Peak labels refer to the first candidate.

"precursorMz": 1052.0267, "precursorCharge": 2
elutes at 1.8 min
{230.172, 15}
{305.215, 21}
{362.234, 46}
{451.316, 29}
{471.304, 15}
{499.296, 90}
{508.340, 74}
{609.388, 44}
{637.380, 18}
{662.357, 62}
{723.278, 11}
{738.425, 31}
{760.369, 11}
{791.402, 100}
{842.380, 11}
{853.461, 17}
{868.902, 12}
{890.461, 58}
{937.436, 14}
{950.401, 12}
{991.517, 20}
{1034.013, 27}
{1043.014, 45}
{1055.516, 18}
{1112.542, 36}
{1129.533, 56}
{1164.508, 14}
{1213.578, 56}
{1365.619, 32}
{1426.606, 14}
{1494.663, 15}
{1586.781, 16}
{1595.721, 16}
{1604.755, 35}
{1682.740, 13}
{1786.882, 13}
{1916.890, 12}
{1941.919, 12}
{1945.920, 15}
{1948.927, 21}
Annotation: y1 +K(tmtpro) (451.316); y2 +G (508.340); y3 +T (609.388); y4 +E (738.425); y5 +D (853.461); y7 +SD (1055.516); y8 +G (1112.542); y9 +T (1213.578); y12 +YEV (1604.755); b1 +(tmtpro)-G (362.234); b2 +H (499.296); b3 +Y (662.357); b4 +E (791.402); b5 +V (890.461); b6 +T (991.517); b10 (1365.619); b11 +E (1494.663); b12 +T (1595.721); a2 (471.304); p-H2O 2+ (1043.014); cleaved tag (305.215)
Proposed peptide: (tmtpro)-GHYEVTGSDDETGK(tmtpro)
Confidence: firm
Calculated mass: 2102.0413 Da
Intensity explained: 73%
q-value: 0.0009
Precursor neutral mass: 2102.039 Da
Order not shown by the fragments: S8-D9

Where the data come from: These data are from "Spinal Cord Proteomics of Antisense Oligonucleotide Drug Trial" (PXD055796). The sample is from Homo sapiens. Experimental condition: run type: fraction series; material: spinal cord tissue; extract: high-pH reversed-phase peptide fraction; fraction: 43. Digestion protease: trypsin. Which instrument and fragmentation? Orbitrap Astral and HCD.